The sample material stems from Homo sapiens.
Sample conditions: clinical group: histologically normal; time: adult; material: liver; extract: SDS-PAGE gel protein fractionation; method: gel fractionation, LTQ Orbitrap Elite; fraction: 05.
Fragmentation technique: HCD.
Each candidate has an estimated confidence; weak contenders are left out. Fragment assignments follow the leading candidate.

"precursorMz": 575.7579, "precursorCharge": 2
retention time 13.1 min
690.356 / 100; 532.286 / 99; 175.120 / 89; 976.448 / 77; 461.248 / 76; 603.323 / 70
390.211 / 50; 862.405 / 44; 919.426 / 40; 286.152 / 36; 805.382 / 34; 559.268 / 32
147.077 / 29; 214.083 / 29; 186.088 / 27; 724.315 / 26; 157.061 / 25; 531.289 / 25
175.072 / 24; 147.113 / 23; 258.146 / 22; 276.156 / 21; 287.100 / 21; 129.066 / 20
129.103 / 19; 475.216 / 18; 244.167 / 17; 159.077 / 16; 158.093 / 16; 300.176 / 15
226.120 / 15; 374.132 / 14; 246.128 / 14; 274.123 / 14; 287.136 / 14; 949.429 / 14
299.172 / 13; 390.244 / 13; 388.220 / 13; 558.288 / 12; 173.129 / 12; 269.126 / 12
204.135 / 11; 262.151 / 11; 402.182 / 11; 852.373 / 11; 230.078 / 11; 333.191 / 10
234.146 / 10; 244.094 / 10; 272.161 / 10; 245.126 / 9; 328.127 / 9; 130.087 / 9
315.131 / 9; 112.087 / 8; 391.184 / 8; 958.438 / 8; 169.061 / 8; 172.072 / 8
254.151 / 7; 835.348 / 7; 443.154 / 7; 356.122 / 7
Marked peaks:
112.087,R-NH3 immonium
129.066,internal AG
147.077,a2
157.061,b2-H2O
158.093,y1-NH3
159.077,internal SA
172.072,internal GGG
175.072,b2
175.120,y1
214.083,b3-H2O
230.078,internal GGD
245.126,y2-NH3
262.151,y2
287.100,internal GGGD
287.136,internal AGAS
328.127,b5-H2O
333.191,y3
390.211,y4
443.154,b6-H2O
461.248,y5
532.286,y6
603.323,y7
690.356,y8
805.382,y9
862.405,y10
919.426,y11
958.438,y12-H2O
976.448,y12
Likeliest peptide: SSGGGDSAAAGASR
Chance of being right: 0.99
Other contenders: none found
Monoisotopic mass: 1149.5010 Da
Matched intensity: 64%
Backbone bonds with an ion: 12 of 13